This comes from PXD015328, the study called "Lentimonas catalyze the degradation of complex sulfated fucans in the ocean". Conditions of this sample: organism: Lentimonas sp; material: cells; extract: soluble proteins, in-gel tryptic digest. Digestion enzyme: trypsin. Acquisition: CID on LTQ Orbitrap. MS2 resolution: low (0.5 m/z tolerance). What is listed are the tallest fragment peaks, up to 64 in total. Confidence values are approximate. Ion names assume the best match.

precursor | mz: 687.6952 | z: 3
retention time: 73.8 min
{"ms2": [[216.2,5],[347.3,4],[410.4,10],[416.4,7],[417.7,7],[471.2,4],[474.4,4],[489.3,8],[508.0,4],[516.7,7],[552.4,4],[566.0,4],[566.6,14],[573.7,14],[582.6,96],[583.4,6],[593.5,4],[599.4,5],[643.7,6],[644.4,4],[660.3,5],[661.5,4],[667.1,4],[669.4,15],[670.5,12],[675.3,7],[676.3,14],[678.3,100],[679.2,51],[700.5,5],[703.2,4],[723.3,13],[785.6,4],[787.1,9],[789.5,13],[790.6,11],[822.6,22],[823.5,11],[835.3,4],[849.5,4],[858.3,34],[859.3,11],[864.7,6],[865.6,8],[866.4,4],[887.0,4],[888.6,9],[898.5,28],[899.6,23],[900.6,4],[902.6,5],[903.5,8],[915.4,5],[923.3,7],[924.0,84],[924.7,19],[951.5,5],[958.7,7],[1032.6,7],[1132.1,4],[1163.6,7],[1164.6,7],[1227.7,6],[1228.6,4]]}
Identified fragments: 593.5 = y5, 951.5 = y9, 1163.6 = y11 +PD, 582.6 = y11(2+), 723.3 = y14(2+) +PAL, 787.1 = y15(2+) +K, 822.6 = y16(2+) +A, 858.3 = y17(2+) +A, 924.0 = y18(2+) +M, 216.2 = b2 +SQ, 347.3 = b3 +M, 785.6 = b8, 898.5 = b9 +L, 789.5 = y7-H2O, 471.2 = b5-H2O, 676.3 = b14-H2O(2+), 573.7 = y11-H2O(2+) or y11-NH3(2+)
Likeliest peptide: SQMAAKPALPDSGDVFISVK
Confidence in the match: high, 99%
Molecular formula: C91H149N23O29S | Precursor mass error: +1.2 ppm | Explained intensity: 43% | Observed mass: 2060.064 Da | Order not shown by the fragments: S1-Q2, P7-A8, P10-D11, S12-V15, F16-K20